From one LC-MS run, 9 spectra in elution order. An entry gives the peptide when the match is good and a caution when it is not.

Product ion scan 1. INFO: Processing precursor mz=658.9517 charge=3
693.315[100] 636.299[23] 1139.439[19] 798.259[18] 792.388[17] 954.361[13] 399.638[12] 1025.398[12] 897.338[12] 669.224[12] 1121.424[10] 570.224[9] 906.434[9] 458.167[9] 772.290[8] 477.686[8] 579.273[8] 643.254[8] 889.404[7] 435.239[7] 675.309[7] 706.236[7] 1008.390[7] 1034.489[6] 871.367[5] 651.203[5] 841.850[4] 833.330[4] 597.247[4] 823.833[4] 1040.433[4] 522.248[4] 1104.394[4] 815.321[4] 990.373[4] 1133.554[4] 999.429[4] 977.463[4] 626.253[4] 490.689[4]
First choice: MVGENNEVTANVGGGSSSNK + an aluminium ion in place of three protons (+23.958 Da) (site open), 90%
From protein: Chaperone protein ClpC1, chloroplastic (CLPC1, Q9FI56)
Peak assignments:
y5: 522.248
y6: 579.273
y7: 636.299
b6-18: 651.203
b6: 669.224
y8-18: 675.309
y8: 693.315
y9: 792.388
b7: 798.259
y10-17: 889.404
b8: 897.338
y10: 906.434
y11: 977.463

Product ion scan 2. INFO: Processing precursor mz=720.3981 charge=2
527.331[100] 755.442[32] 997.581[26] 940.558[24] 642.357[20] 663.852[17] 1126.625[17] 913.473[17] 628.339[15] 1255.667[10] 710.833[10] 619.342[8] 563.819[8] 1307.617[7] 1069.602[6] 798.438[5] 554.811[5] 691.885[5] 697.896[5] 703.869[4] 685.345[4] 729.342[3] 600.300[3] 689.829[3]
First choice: LAEEGK[+57.0215]LDPVVGR, 70%
Peak assignments:
y5: 527.331
y10-18^2: 554.811
y10^2: 563.819
y11^2: 628.339
y6: 642.357
y12^2: 663.852
b6: 685.345
y7: 755.442
b7: 798.438
b8: 913.473
y8: 940.558
y9: 997.581
y10: 1126.625
y11: 1255.667

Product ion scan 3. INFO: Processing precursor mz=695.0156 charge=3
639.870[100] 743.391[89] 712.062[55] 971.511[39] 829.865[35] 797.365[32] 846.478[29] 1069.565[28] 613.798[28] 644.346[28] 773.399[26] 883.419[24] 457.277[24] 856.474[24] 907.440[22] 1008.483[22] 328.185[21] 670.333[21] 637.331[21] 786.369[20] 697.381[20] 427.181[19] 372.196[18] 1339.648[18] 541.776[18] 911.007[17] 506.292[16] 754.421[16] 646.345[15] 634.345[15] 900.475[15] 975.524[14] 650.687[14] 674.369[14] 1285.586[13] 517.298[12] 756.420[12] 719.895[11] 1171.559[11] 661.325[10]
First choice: GDGQDKGKPEVDLPEAEIGK at M+1, 90%
Bonds covered: 8 of 19
Peak assignments:
internal VDL: 328.185
y7^2: 372.196
internal PEAE: 427.181
y5: 517.298
b12^2: 613.798
y18^3: 637.331
y6: 646.345
b13-18^2: 661.325
b13^2: 670.333
y7: 743.391
b8: 786.369
y8: 856.474
b9: 883.419
y9: 971.511
b13: 1339.648

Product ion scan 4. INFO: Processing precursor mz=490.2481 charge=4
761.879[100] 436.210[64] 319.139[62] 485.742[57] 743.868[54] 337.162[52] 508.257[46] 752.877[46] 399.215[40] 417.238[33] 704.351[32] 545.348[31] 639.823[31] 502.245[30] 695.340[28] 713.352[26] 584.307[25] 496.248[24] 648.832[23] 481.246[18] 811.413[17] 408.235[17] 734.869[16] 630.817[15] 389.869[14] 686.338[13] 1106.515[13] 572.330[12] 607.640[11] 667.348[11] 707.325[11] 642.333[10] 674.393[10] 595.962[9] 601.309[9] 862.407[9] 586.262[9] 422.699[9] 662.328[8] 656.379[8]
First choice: HAQVPEEARELEKELR and an aluminium ion in place of three protons (+23.958 Da), position not fixed by the fragments, 90%
From protein: Chaperone protein ClpC1, chloroplastic (CLPC1, Q9FI56)
Peak assignments:
b3: 337.162
y9^3: 389.869
y3: 417.238
b8-18^2: 422.699
precursor-18^4: 485.742
y12^3: 508.257
y4: 545.348
y9^2: 584.307
y15^3: 607.640
b11^2: 630.817
y10-18^2: 639.823
y10^2: 648.832
b6: 662.328
y11-18^2: 704.351
b12^2: 707.325
y11^2: 713.352
y12-18^2: 752.877
y12^2: 761.879
y6: 811.413
b8: 862.407

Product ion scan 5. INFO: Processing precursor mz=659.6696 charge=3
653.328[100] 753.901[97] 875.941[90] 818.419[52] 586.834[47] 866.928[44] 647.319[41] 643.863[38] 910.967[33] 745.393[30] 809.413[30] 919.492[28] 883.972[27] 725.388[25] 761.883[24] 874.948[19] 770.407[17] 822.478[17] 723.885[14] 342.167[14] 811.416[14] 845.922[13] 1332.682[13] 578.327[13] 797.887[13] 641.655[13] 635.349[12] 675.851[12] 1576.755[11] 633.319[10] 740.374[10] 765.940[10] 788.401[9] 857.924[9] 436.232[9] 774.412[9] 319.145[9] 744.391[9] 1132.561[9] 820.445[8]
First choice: [+27.9949]-VVDEGYNPSYGARPLRR, 35%
Peak assignments:
b3: 342.167
y10-17^2: 578.327
y10^2: 586.834
y11-17^2: 635.349
y11^2: 643.863
y12^2: 725.388
y13-17^2: 745.393
y13^2: 753.901
y14-18^2: 809.413
y14^2: 818.419
y15-18^2: 866.928
y15^2: 875.941

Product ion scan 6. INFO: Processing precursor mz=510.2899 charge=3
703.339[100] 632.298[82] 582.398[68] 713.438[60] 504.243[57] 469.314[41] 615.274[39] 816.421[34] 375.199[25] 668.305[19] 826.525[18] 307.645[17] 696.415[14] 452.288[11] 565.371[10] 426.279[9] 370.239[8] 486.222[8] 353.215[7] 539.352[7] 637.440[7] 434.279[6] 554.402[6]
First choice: [+57.0215]-AIKVIMLAQEEAR, 50%; AIK[+57.0215]VIMLAQEEAR, 20%
These differ only in where the modification sits.
Peak assignments, taking the likeliest candidate:
y5-18^2: 307.645
b3-17: 353.215
y3: 375.199
b4-17: 452.288
b4: 469.314
y4: 504.243
a5: 554.402
b5-17: 565.371
b5: 582.398
y5-17: 615.274
y5: 632.298
b6-17: 696.415
y6: 703.339
b6: 713.438
y7: 816.421
b7: 826.525

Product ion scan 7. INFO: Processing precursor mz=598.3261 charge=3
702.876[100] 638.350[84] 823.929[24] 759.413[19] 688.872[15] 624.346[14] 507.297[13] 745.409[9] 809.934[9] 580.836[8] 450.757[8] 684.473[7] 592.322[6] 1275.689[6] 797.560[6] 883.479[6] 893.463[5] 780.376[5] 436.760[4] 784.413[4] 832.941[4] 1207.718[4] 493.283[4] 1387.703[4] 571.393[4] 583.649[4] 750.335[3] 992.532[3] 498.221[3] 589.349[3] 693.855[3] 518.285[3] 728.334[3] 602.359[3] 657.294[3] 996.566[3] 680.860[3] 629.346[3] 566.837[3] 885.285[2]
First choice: RRPYT[+27.9949]VVLFDEIEK, 60%; [+27.9949]-RRPYTVVLFDEIEK, 10%
These differ only in where the modification sits.
Peak assignments, taking the likeliest candidate:
b7^2: 450.757
b8^2: 507.297
y4: 518.285
b9^2: 580.836
precursor-18^3: 592.322
b10-18^2: 629.346
b10^2: 638.350
b11-18^2: 693.855
b11^2: 702.876
b12^2: 759.413
y6: 780.376
b6-17: 784.413
y13-18^2: 809.934
b13^2: 823.929
b7-17: 883.479
y7: 893.463
y8: 992.532
b8-17: 996.566
b10: 1275.689
b11-17: 1387.703

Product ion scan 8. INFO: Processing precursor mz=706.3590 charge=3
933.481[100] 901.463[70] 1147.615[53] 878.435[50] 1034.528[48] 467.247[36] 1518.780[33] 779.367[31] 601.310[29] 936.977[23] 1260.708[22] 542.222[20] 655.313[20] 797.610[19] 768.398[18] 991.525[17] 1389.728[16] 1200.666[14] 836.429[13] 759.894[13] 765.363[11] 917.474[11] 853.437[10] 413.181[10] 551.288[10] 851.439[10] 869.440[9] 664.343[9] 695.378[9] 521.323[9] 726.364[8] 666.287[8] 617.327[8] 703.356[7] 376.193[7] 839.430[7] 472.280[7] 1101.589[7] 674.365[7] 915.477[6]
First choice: GWAPWEEILTPEADFARK at M+1, 99%
Bonds covered: 10 of 17
Peak assignments:
internal PWE: 413.181
y8^2: 467.247
y4: 521.323
y15^3: 601.310
internal PWEEI: 655.313
y12^2: 695.378
y13^2: 759.894
internal PWEEIL: 768.398
y7: 836.429
y15^2: 901.463
y8-18: 915.477
y8: 933.481
y16^2: 936.977
y9: 1034.528
y10: 1147.615
y11: 1260.708
y12: 1389.728
y13: 1518.780

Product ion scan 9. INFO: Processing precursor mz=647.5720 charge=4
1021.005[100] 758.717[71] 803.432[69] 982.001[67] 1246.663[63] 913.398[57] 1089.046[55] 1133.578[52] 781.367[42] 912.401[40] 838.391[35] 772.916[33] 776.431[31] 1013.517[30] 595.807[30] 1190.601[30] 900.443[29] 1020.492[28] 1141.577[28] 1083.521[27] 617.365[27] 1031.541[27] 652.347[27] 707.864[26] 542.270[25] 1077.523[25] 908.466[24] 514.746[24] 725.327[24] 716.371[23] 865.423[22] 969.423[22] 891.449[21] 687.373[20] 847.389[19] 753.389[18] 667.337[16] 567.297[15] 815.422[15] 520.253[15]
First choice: AHPDVFNMMLQILE[+57.0215]DGRLTDSK, 65%
Peak assignments:
b5: 520.253
y10^2: 595.807
y11^2: 652.347
y12-17^2: 707.864
y12^2: 716.371
y13^2: 772.916
y7: 776.431
b7: 781.367
y8: 891.449
b8: 912.401
y9: 1077.523
y19^2: 1141.577
y10: 1190.601

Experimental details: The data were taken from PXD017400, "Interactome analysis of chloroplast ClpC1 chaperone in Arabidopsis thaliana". The sample is from Arabidopsis thaliana. Experimental condition: material: rosette leaf, StrepTactin affinity eluate. The proteins had been digested by trypsin. The instrument used was Q Exactive.